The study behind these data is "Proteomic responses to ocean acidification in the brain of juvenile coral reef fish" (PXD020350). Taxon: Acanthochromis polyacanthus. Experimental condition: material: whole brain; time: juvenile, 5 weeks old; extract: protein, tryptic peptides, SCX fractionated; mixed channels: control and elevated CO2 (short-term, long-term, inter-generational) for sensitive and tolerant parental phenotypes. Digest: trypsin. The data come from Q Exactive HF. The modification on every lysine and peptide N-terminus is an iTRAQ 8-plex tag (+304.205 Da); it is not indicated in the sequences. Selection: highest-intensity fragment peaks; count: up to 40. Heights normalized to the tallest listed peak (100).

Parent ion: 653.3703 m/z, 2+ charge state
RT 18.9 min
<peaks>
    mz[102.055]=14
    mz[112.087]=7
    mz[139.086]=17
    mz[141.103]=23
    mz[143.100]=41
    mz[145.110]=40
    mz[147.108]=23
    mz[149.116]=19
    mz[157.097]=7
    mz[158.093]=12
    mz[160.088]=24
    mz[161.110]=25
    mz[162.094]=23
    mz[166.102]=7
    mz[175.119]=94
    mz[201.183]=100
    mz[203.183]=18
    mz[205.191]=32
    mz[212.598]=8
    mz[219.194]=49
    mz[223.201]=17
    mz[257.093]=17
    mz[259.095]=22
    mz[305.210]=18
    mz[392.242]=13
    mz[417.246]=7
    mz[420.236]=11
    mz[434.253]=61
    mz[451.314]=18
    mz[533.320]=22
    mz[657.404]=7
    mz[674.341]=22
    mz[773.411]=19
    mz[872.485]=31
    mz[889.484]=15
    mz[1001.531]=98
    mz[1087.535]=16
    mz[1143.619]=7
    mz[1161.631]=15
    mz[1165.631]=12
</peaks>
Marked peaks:
  175.119 y1 +R
  417.246 y3 +LE
  674.341 y6 +GAE
  773.411 y7 +V
  872.485 y8 +V
  434.253 b1 +E
  533.320 b2 +V
  889.484 b6
  158.093 y1-NH3
  102.055 immonium E
  112.087 immonium R-NH3
  305.210 tag ion
Peptide: EVVGAELER
Estimated probability: 99%
Chemical formula: C49[13C]7H96N15[15N]O19
Precursor mass error: +1.3 ppm
Explained intensity: 31%
Protein match: Xaa-Pro aminopeptidase 1 (A0A3Q1EYW0)
Position in protein: 594-602
Measured neutral mass: 1304.726 Da
Residues the ladder does not order: G4-E6, L7-E8